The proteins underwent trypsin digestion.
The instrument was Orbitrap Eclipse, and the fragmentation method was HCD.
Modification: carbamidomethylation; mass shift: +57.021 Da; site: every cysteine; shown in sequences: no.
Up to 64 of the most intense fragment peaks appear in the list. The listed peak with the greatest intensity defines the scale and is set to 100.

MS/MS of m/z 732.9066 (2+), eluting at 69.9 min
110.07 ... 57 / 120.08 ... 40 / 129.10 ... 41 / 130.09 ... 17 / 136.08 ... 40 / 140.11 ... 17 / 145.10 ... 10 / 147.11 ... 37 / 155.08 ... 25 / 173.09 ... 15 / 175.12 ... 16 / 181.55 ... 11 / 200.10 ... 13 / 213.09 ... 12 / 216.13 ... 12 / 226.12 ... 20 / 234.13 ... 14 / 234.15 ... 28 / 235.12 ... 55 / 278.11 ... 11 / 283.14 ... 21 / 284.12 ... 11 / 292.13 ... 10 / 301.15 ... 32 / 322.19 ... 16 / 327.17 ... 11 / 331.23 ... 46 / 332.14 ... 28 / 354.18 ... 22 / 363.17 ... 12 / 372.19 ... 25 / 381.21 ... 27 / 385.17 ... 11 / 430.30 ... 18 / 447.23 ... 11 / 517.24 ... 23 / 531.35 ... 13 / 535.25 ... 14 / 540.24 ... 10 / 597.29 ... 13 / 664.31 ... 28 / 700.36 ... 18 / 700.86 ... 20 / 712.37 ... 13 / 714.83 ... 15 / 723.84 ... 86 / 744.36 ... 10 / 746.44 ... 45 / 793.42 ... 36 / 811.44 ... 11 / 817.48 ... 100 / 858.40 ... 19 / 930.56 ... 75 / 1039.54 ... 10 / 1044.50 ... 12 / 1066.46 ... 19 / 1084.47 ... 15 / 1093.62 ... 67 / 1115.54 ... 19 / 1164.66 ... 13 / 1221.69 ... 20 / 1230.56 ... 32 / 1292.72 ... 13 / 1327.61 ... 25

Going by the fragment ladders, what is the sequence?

Precursor neutral mass is 1463.799 Da (m/z 732.9066, charge state 2+).

y fragments, read from the C-terminus, starting with one water and one proton (19.018):
y1 147.11: +128.09 = K
y ion 331.23: +184.12 = a gap that could be A + L/I
y ion 430.30: +99.07 = V
y ion 531.35: +101.05 = T
y ion 746.44: +215.09 = a gap that could be N + T, or Q + S
y ion 817.48: +71.04 = A
y ion 930.56: +113.08 = L/I
y ion 1093.62: +163.06 = Y
y ion 1164.66: +71.04 = A
y ion 1221.69: +57.03 = G
y ion 1292.72: +71.03 = A
Between the last y ion and the whole peptide (MH+): 172.09 = a gap that could be A + T

We read the b series from the N-terminus, starting from a proton (1.007):
b2 173.09: +172.08 = a gap that could be A + T
b ion 301.15: +128.06 = a gap that could be Q, or A + G
b ion 372.19: +71.04 = A
b ion 535.25: +163.06 = Y

Partial sequence: [gap 172.08]AGAYLA[gap 215.09]TV[gap 184.12]K. L stands for leucine or isoleucine, which have the same mass.

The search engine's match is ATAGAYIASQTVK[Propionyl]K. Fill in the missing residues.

The gap of 172.08 is AT, calculated 172.085.
The gap of 215.09 is SQ, calculated 215.091.
The gap of 184.12 is K[Propionyl], calculated 184.121.
Whole peptide: calculated 1463.798 Da, measured 1463.799.

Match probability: 90%
Identified fragments: [(129.10, "y1-H2O"), (130.09, "y1-NH3"), (136.08, "imm Y"), (145.10, "a2"), (147.11, "y1"), (155.08, "b2-H2O"), (173.09, "b2"), (200.10, "int AGA"), (216.13, "a3"), (226.12, "b3-H2O"), (283.14, "b4-H2O"), (292.13, "int GAY"), (301.15, "b4"), (331.23, "y2"), (354.18, "b5-H2O"), (363.17, "int AGAY"), (372.19, "b5"), (430.30, "y3"), (517.24, "b6-H2O"), (531.35, "y4"), (535.25, "b6"), (746.44, "y6"), (817.48, "y7"), (930.56, "y8"), (1093.62, "y9"), (1164.66, "y10"), (1221.69, "y11"), (1292.72, "y12")]